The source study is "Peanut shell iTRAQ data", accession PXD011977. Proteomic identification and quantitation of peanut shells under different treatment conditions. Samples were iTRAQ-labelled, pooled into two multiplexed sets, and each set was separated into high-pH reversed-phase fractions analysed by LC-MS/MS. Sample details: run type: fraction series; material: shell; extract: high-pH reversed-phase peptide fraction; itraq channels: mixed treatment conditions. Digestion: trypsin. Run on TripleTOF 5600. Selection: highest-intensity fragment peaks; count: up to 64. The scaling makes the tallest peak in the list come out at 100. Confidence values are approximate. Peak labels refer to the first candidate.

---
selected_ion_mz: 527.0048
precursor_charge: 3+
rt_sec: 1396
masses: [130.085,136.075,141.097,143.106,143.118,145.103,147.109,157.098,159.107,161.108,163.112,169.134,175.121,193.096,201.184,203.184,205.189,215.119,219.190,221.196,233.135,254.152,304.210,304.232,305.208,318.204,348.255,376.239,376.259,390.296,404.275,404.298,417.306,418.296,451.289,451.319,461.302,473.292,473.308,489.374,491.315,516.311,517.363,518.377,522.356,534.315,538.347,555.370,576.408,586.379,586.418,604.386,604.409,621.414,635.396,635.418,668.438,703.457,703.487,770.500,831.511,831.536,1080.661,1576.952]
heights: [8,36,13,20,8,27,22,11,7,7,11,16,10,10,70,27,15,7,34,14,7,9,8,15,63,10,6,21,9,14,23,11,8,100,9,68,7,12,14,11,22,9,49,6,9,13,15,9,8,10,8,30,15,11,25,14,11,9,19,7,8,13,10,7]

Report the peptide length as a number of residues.
Length: 9 residues.

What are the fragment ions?
451.319 [y1]; 538.347 [y2]; 635.396 [y3]; 318.204 [y3++]; 404.275 [b1]; 491.315 [b2]; 604.386 [b3]; 703.457 [b4]; 831.536 [b5]; 473.308 [b2-H2O]; 586.379 [b3-H2O]; 576.408 [a3]; 305.208 [cleaved tag]

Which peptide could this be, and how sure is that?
{"[iTRAQ8plex]-VSLVQIPSK[iTRAQ8plex]": "near certain"}